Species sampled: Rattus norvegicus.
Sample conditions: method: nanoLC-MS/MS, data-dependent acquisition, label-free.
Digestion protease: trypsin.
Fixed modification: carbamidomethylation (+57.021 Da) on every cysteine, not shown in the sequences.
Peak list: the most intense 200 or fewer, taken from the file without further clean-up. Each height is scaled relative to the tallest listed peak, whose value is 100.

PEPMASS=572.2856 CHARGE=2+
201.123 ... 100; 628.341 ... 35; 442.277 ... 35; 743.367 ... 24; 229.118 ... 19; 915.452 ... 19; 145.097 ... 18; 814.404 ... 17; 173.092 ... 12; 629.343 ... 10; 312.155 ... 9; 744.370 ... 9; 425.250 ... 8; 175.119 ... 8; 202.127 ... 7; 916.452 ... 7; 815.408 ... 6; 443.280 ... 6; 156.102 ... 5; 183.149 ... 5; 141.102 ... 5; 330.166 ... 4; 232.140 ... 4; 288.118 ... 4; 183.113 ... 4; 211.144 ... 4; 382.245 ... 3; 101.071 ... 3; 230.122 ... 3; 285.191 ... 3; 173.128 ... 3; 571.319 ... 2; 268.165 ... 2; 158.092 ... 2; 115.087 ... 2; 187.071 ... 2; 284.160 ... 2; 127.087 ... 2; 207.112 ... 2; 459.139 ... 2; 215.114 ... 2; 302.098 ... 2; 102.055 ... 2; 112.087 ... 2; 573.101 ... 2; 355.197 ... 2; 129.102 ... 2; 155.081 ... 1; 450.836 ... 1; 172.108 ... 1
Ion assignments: {"175.119": "y1 +R", "232.140": "y2 +G", "442.277": "y4 +PL", "628.341": "y6 +GE", "743.367": "y7 +D", "814.404": "y8 +A", "915.452": "y9 +T", "229.118": "b2 +DI", "330.166": "b3 +T", "158.092": "y1-NH3", "215.114": "y2-NH3", "425.250": "y4-NH3", "312.155": "b3-H2O", "201.123": "a2", "145.097": "int TA-CO", "155.081": "int TA-H2O", "173.092": "int TA", "183.149": "int PL-CO", "187.071": "int AD", "211.144": "int PL", "268.165": "int PLG", "288.118": "int TAD", "302.098": "int DGE", "102.055": "E immonium", "112.087": "R-NH3 immonium", "202.127": "a2 iso1", "230.122": "b2 iso1", "443.280": "y4 iso1", "629.343": "y6 iso1", "744.370": "y7 iso1", "815.408": "y8 iso1", "916.452": "y9 iso1"}
Candidate sequences:
1. DITADGEPLGR | secure
Backbone bonds with an ion: 7 of 10
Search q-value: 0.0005
Observed mass: 1142.557 Da
Order not shown by the fragments: D1-I2, G6-E7, P8-L9